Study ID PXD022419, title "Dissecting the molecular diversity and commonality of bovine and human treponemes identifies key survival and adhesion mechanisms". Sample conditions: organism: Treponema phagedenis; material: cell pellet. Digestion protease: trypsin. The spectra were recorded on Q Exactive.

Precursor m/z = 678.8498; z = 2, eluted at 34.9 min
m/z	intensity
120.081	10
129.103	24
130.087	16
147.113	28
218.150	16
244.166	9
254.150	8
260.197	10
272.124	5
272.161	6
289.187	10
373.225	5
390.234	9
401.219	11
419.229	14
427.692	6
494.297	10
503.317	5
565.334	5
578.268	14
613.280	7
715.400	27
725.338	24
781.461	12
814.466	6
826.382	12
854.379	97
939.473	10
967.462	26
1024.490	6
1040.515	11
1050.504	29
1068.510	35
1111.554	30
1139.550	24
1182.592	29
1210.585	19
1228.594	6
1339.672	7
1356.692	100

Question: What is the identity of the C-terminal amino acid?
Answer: K, that is, lysine.

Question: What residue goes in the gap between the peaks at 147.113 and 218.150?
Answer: A gap of 71.037 fits alanine (A), residue mass 71.037.

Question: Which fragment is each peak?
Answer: y1 at 147.113 | y2 at 218.150 | y3 at 289.187 | y4 at 390.234 | y5 at 503.317 | b5 at 578.268 | b6 at 725.338 | b7 at 854.379 | b7(2+) at 427.692 | b8 at 967.462 | b9 at 1068.510 | b10 at 1139.550 | b11 at 1210.585 | y1-18 at 129.103 | y1-17 at 130.087 | y3-17 at 272.161 | b9-18 at 1050.504 | a7 at 826.382 | a8 at 939.473 | a9 at 1040.515 | a10 at 1111.554 | a11 at 1182.592 | precursor at 1356.692 | immonium F at 120.081

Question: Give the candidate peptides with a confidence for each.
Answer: RGYNSFEITAAK (prob. 99%)

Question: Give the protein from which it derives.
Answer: Flagellar filament outer layer protein FlaA (FUT82_03555, A0A0B7GZY4, Treponema phagedenis), residues 115 to 126.

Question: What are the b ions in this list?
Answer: b5, b6, b7, b8, b9, b10 and b11.

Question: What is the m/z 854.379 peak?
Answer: The peak at m/z 854.379 comes from b7, that is, the first 7 residues (RGYNSFE), charge 1+.